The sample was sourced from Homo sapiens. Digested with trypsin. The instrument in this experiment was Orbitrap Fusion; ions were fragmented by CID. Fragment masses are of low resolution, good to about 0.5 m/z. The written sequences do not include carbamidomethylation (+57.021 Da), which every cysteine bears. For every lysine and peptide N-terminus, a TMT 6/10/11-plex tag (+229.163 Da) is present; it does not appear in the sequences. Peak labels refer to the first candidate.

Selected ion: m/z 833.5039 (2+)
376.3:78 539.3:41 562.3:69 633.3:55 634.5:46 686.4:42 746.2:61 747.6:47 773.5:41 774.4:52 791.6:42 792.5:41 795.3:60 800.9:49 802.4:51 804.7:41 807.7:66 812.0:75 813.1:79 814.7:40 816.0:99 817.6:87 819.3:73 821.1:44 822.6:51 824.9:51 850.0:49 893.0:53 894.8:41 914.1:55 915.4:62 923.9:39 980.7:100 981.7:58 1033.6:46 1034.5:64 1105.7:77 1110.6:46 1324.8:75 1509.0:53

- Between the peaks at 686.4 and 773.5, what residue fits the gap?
  They sit 87.1 apart, and that matches serine (S) (residue mass 87.0).

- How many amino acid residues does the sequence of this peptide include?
  Number of residues: 10.

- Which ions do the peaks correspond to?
  376.3 (y1 +K) | 562.3 (y2 +W) | 633.3 (y3 +A) | 746.2 (y4 +L) | 980.7 (y6 +SF) | 686.4 (b4) | 773.5 (b5 +S) | 1033.6 (b7 +FL) | 539.3 (b3-H2O) | 981.7 (y6 M+1)

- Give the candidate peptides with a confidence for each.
  ITLESFLAWK (0.99)

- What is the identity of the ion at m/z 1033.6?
  The peak at m/z 1033.6 is b7: the first 7 residues (ITLESFL), charge 1+.